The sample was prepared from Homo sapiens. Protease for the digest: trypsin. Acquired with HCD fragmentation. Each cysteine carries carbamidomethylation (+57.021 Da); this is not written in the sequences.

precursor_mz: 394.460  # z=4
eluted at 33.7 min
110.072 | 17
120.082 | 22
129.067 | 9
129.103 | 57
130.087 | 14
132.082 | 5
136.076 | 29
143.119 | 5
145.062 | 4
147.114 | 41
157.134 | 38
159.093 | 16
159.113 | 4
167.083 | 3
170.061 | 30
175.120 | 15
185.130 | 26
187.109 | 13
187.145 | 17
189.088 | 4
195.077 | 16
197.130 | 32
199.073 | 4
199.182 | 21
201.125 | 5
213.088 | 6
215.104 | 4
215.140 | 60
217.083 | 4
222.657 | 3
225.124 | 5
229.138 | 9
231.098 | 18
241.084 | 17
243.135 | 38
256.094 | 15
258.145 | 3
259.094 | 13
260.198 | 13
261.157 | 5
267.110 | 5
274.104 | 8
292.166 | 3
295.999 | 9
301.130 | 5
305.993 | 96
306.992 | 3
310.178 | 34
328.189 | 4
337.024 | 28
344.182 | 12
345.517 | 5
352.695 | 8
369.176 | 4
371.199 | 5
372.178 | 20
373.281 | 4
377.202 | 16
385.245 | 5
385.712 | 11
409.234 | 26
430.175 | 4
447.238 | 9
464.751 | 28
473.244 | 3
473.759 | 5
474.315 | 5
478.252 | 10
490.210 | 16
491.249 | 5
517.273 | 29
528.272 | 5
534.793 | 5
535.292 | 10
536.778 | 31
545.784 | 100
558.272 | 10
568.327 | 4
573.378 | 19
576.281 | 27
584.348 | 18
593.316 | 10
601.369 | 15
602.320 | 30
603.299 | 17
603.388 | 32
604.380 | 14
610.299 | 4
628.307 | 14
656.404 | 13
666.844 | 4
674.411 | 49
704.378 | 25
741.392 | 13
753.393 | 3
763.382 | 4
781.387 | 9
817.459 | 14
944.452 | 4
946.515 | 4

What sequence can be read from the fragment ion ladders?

Precursor m/z 394.460, charge 4+, neutral mass 1573.811 Da.

y ladder as read from the C-terminus, with water plus a proton (19.018) as the base:
y1 147.114: +128.096 = K
y2 310.178: +163.064 = Y
y3 447.238: +137.060 = H
y4 576.281: +129.043 = E
y5 704.378: +128.097 = K
y6 817.459: +113.081 = L/I
y7 946.515: +129.056 = E
From: last y ion; to: whole peptide (MH+); difference: 628.30 = an unresolved gap

The b ladder begins at 1.007 (a proton) and is read from the N-terminus:
b2 243.135: +242.128 = possibly E + L/I, or K + N
b3 372.178: +129.043 = E

b 372.178 plus y 946.515 differs from the neutral mass plus two protons by 257.13 = possibly A + W, or E + K, or R + T

Result: (242.128 Da)E(257.13 Da)ELKEHYK, incomplete where a mass is shown. L = Leu or Ile.

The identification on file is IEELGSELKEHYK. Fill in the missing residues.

242.128 = IE (calculated 242.127)
257.13 = LGS (calculated 257.138)
Whole peptide: calculated 1573.799 Da, measured 1573.811.

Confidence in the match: 99%
Peak labels: 110.07 [imm. H], 129.10 [y1-H2O], 130.09 [y1-NH3], 136.08 [imm. Y], 147.11 [y1], 215.14 [a2], 225.12 [b2-H2O], 243.14 [b2], 256.09 [internal GSE-H2O], 258.15 [internal LGS], 274.10 [internal GSE], 292.17 [y2-H2O], 310.18 [y2], 344.18 [a3], 352.70 [y5++], 372.18 [b3], 409.23 [y6++], 430.18 [internal EHY], 447.24 [y3], 464.75 [y7-H2O++], 473.76 [y7++], 517.27 [y8++], 536.78 [y9-H2O++], 545.78 [y9++], 558.27 [y4-H2O], 576.28 [y4], 593.32 [y10-H2O++], 602.32 [y10++], 666.84 [y11++], 704.38 [y5], 817.46 [y6], 946.52 [y7]